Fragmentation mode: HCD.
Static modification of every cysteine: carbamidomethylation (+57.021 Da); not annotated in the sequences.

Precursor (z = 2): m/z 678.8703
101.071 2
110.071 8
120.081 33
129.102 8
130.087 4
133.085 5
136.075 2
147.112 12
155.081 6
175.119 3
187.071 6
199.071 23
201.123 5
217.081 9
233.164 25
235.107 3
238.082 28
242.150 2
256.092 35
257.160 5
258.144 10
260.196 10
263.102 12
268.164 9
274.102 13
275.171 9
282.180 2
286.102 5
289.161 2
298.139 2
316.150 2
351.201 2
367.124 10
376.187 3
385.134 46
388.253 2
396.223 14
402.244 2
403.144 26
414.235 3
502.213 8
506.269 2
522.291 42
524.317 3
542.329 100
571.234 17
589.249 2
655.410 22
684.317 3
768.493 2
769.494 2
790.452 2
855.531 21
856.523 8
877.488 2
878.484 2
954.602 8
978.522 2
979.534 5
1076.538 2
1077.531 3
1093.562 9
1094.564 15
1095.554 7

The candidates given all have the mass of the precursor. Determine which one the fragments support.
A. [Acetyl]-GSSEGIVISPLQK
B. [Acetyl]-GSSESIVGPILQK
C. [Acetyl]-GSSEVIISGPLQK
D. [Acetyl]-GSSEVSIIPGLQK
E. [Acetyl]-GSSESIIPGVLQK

The answer is D. In terms of matched b and y ions, the counts are 8 for A, 9 for B, 10 for C, 13 for D and 8 for E.

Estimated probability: 99%
Interpreted peaks: 101.071 (Q immonium), 129.102 (y1-H2O+), 130.087 (y1-NH3+), 147.112 (y1+), 155.081 (internal-PG), 187.071 (b2+), 199.071 (internal-SE-H2O), 201.123 (internal-SI), 217.081 (internal-SE), 242.150 (internal-LQ), 256.092 (b3-H2O+), 257.160 (y2-H2O+), 258.144 (y2-NH3+), 268.164 (internal-IPG), 274.102 (b3+), 275.171 (y2+), 298.139 (internal-SEV-H2O), 316.150 (internal-SEV), 385.134 (b4-H2O+), 388.253 (y3+), 396.223 (internal-PGLQ), 403.144 (b4+), 502.213 (b5+), 542.329 (y5+), 571.234 (b6-H2O+), 589.249 (b6+), 655.410 (y6+), 684.317 (b7-H2O+), 768.493 (y7+), 855.531 (y8+), 954.602 (y9+)